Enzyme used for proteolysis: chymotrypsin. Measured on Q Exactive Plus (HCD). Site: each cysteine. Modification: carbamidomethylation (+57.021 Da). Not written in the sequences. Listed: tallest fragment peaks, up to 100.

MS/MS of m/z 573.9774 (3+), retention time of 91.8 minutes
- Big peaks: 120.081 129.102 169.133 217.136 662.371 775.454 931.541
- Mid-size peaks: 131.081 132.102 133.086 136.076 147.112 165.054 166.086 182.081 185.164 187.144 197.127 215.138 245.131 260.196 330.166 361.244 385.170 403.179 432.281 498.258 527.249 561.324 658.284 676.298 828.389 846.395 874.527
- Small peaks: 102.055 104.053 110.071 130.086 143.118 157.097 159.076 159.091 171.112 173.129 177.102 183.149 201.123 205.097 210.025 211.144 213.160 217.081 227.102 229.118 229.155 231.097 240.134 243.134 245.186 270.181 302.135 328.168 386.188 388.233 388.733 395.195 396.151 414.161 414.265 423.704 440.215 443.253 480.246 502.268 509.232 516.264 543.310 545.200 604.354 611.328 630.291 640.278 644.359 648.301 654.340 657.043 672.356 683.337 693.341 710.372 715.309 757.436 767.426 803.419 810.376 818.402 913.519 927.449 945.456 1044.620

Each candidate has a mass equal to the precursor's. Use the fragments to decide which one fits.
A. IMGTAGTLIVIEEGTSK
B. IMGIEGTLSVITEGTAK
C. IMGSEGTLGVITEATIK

C
Matched ions (b and y): 2 for A, 2 for B and 15 for C.

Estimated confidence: 0.99
Peaks accounted for: imm E = 102.055, imm M = 104.053, y(1)-H2O = 129.102, y(1)-NH3 = 130.086, GT-CO internal = 131.081, LG-CO internal = 143.118, y(1) = 147.112, GV internal = 157.097, GT internal = 159.076, LG internal = 171.112, VI-CO internal = 185.164, TL-CO internal = 187.144, TL-H2O internal = 197.127, VI internal = 213.160, TL internal = 215.138, SE internal = 217.081, a(2) = 217.136, TE internal = 231.097, b(2) = 245.131, y(2) = 260.196, LGV internal = 270.181, TEA internal = 302.135, y(3) = 361.244, y(7)^2 = 388.233, TEAT internal = 403.179, y(4)-H2O = 414.265, y(4) = 432.281, y(5)-H2O = 543.310, y(5) = 561.324, y(6)-H2O = 644.359, a(7) = 648.301, b(7)-H2O = 658.284, y(6) = 662.371, b(7) = 676.298, y(7)-H2O = 757.436, y(7) = 775.454, a(9) = 818.402, b(9)-H2O = 828.389, b(9) = 846.395, y(8) = 874.527, y(9)-H2O = 913.519, b(10)-H2O = 927.449, y(9) = 931.541, b(10) = 945.456, y(10) = 1044.620